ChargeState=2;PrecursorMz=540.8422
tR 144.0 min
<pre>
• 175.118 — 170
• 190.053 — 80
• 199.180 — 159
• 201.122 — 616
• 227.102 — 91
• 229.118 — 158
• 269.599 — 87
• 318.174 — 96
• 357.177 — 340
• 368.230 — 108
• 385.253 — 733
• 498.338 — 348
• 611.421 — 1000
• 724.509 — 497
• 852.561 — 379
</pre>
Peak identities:
m/z 175.118: y1 +R
m/z 385.253: y3 +LP
m/z 498.338: y4 +I
m/z 611.421: y5 +L
m/z 724.509: y6 +L
m/z 852.561: y7 +Q
m/z 229.118: b2 +VE
m/z 357.177: b3 +Q
m/z 368.230: y3-NH3
m/z 201.122: a2
Peptide call: VEQLLILPR
ID confidence: 0.65
Not ruled out: VQELLILPR - 0.10
The order of two neighbouring residues is in doubt.
Measured neutral mass: 1079.670 Da

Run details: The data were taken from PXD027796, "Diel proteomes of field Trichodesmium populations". The sample: organism: Trichodesmium; material: colonies of mixed morphology; setting: open ocean surface, subtropical Atlantic; extract: SDS protein extract, tryptic digest. The protease here was trypsin. The measurements were made on Q Exactive HF.